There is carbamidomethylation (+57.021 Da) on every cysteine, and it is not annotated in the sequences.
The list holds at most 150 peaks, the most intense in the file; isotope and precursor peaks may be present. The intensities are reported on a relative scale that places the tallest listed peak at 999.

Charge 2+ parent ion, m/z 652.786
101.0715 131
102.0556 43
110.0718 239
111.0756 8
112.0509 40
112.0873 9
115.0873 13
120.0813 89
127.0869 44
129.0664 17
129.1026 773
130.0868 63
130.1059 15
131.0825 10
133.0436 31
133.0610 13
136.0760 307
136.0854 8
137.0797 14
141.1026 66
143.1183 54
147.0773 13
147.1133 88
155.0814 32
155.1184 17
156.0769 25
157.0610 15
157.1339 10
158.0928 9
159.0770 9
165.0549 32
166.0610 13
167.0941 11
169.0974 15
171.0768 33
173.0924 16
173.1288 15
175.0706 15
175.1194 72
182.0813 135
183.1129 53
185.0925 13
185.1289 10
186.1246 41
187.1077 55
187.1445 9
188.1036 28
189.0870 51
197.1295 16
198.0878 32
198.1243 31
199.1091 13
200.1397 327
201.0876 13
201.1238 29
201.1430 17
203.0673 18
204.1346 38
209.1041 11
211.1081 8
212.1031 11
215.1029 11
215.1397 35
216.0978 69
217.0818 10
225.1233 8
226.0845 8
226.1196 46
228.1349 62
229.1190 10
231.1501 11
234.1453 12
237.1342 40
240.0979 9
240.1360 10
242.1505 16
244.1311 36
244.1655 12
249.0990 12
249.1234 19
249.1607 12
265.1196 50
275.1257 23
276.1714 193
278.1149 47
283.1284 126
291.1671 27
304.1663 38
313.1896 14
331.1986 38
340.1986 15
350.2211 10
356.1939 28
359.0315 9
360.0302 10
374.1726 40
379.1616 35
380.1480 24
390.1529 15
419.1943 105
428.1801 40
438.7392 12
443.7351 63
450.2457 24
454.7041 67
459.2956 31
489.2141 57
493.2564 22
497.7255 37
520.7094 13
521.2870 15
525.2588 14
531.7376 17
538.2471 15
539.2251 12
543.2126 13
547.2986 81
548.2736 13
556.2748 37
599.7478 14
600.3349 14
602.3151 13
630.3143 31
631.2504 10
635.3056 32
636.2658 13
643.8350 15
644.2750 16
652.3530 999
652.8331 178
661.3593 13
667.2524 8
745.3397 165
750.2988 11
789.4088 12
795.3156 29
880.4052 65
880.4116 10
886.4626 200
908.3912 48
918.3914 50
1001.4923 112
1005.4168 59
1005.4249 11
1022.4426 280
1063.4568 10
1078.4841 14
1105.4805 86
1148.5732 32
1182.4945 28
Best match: NLQHHDYNTY
Confidence: 0.99
Mods: none
Calculated monoisotopic mass: 1303.5582 Da
Matched intensity: 31%
Bonds covered: 8 of 9
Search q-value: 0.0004
Taxon: Mus musculus
Neutral mass: 1303.557 Da
Specificity: one end was not made by the enzyme
Stretches of unproven order: N1-L2
Ions assigned: 101.0715 [immonium Q] | 110.0718 [immonium H] | 111.0756 [immonium H 13C] | 136.0760 [immonium Y] | 137.0797 [immonium Y 13C] | 182.0813 [y1] | 200.1397 [a2] | 201.1430 [a2 13C] | 211.1081 [b2-NH3] | 228.1349 [b2] | 265.1196 [y2-H2O] | 283.1284 [y2] | 356.1939 [b3] | 379.1616 [y3-H2O] | 380.1480 [y3-NH3] | 390.1529 [int. HHD] | 454.7041 [b7++] | 493.2564 [b4] | 539.2251 [y8++] | 543.2126 [y4-NH3] | 602.3151 [a5] | 630.3143 [b5] | 644.2750 [precursor-NH3++] | 745.3397 [b6] | 880.4052 [a7] | 908.3912 [b7] | 1005.4168 [b8-NH3] | 1022.4426 [b8] | 1105.4805 [b9-H2O]

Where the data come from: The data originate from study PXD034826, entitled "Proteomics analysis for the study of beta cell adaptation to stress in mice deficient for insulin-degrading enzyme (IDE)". The material is from Mus musculus. Sample details: strain: NOD; material: pancreatic islets. For digestion, trypsin was used. Instrument: timsTOF. Fragments with a clear isotope pattern were recalculated as singly charged ions.